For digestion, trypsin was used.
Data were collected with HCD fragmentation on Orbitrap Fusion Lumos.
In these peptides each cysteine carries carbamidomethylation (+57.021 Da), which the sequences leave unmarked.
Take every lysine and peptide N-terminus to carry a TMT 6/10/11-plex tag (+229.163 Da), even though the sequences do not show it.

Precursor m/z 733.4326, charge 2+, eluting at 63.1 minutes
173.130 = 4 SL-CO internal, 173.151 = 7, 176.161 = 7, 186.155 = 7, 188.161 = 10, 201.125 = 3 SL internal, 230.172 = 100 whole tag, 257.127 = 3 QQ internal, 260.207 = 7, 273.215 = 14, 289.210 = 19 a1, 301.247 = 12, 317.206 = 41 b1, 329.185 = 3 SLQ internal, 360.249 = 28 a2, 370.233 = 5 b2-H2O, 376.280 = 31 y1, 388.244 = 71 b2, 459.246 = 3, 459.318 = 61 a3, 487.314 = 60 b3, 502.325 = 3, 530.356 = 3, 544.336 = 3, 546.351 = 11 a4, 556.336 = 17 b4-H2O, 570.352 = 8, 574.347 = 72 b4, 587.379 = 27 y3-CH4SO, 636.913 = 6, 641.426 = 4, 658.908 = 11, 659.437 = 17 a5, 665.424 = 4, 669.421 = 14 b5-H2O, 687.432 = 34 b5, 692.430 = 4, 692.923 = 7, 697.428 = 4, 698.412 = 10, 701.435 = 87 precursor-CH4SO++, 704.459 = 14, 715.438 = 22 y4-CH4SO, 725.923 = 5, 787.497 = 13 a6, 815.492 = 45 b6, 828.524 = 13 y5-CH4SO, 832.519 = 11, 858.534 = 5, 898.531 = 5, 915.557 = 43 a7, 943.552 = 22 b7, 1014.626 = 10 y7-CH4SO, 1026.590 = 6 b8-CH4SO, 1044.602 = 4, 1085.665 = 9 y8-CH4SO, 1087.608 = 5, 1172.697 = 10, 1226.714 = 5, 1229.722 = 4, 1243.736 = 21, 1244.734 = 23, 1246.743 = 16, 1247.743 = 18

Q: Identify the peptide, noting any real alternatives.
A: SAVSLQQM[+15.9949]K
Confidence: 0.99

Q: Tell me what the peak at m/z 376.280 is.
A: m/z 376.280 = y1; the last residue (K), charge 1+.

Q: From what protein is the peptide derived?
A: Septum site-determining protein MinD (Dhaf_4346, B8FUT1), residues 95 to 103.

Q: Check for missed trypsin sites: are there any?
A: Zero missed sites.

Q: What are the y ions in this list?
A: y1.